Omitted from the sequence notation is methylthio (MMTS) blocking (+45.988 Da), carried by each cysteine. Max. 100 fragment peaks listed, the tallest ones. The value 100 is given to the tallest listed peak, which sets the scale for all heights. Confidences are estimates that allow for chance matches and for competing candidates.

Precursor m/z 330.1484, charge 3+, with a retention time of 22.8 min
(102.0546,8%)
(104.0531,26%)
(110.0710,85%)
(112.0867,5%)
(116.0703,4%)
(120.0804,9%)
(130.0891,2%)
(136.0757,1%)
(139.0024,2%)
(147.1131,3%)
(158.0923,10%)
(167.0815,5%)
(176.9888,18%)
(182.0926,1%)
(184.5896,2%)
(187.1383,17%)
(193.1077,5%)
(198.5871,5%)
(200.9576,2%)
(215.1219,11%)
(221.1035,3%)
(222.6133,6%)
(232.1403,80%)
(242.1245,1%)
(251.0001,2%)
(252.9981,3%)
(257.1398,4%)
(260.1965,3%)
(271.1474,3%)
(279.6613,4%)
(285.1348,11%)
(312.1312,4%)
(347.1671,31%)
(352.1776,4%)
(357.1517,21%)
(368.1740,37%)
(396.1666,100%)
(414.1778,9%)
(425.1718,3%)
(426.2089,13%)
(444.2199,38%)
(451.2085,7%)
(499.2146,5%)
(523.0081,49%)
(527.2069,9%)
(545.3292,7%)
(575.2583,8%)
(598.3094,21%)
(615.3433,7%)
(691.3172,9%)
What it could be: {"EFHMPDGR": 0.98}
Modified residues: none
Mass error: +0.1 ppm
Matched intensity: 63%
Cleavages seen: 4 of 7
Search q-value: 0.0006
Protein match: Vitellogenin (EOD39_13742, A0A662YPA3)
Precursor neutral mass: 987.423 Da
Fragment annotation: 102.0546 is a1, 104.0531 is Imm-M, 110.0710 is Imm-H, 112.0867 is Imm-R-NH3, 120.0804 is Imm-F, 158.0923 is y1-NH3, 198.5871 is b3-H2O^2, 222.6133 is y4^2, 232.1403 is y2, 257.1398 is internal FH-CO, 285.1348 is internal FH, 347.1671 is y3, 396.1666 is b3-H2O, 414.1778 is b3, 426.2089 is y4-H2O, 444.2199 is y4, 527.2069 is b4-H2O, 575.2583 is y5

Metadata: The sample originates from Acipenser baerii. Protein cleavage by trypsin. The measurements were made on Orbitrap Exploris 480.